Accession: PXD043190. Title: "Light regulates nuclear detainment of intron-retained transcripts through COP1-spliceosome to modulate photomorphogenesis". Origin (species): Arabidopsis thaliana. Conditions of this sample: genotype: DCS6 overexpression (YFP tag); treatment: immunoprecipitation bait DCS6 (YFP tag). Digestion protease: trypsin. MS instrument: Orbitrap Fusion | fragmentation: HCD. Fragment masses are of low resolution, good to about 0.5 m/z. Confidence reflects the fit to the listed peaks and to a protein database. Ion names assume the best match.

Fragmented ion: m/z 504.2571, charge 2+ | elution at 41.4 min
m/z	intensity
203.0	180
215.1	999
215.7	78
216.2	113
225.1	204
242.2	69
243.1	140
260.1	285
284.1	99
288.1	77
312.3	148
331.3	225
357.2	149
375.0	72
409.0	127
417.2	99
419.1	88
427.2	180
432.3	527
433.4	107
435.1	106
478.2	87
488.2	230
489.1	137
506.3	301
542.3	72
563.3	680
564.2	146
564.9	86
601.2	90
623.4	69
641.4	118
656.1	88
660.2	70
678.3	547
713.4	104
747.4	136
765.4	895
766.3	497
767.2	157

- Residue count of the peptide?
  A total of 9 residues.

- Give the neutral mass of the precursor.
  1006.500 Da, i.e. (m/z − 1.00728) × 2.

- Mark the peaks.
  215.1: a2
225.1: b2-H2O
242.2: y2-H2O
243.1: b2
260.1: y2
331.3: y3
417.2: a4
427.2: b4-H2O
432.3: y4
433.4: y4 isotope
563.3: y5
564.2: y5 isotope
678.3: y6
747.4: y7-H2O
765.4: y7
766.3: y7 isotope

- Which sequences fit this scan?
  ELSDMTAIK
Confidence: confident

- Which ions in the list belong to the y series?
  y2, y3, y4, y5, y6 and y7.